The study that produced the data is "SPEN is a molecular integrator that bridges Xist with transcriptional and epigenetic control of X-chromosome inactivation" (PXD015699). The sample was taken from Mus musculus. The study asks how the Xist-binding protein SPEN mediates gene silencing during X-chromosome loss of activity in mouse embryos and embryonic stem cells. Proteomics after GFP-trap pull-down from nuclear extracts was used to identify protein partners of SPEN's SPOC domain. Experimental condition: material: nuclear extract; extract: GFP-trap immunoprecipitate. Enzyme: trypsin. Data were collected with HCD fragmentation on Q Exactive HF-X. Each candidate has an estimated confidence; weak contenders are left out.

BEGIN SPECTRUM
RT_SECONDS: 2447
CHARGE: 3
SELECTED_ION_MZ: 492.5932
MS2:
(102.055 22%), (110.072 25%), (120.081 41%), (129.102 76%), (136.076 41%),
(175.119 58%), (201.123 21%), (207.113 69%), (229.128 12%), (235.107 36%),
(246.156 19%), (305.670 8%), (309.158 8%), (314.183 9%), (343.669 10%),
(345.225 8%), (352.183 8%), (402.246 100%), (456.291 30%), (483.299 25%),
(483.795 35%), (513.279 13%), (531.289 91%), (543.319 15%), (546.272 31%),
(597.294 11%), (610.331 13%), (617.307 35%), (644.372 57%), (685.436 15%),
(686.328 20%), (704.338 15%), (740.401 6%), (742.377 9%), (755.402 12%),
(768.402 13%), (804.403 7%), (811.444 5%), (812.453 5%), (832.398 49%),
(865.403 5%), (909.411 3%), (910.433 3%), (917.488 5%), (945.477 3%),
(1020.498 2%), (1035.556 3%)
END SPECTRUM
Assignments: 175.119 is y1+ +R, 246.156 is y2+ +A, 345.225 is y3+ +V, 402.246 is y4+ +G, 531.289 is y5+ +E, 644.372 is y6+ +L, 546.272 is b4+, 617.307 is b5+ +A, 309.158 is b5++, 704.338 is b6+ +S, 832.398 is b7+ +Q, 945.477 is b8+ +L, 229.128 is y2-NH3+, 513.279 is y5-H2O+, 755.402 is y7-NH3+, 686.328 is b6-H2O+, 343.669 is b6-H2O++, 768.402 is b7-CH4SO+, 804.403 is a7+, 917.488 is a8+, 102.055 is imm. E
Leading candidate: M[Oxidation]RLEASQLEGVAR
P(correct): 99%
Modified residues: oxidation on M1 | Chemical formula: C60H106N20O21S | Precursor error: +1.1 ppm | Intensity explained: 53% | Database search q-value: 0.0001 | Protein: Msx2-interacting protein (Spen, Q62504) | Observed mass: 1474.758 Da | Order not fixed by the main ion series: M1-E4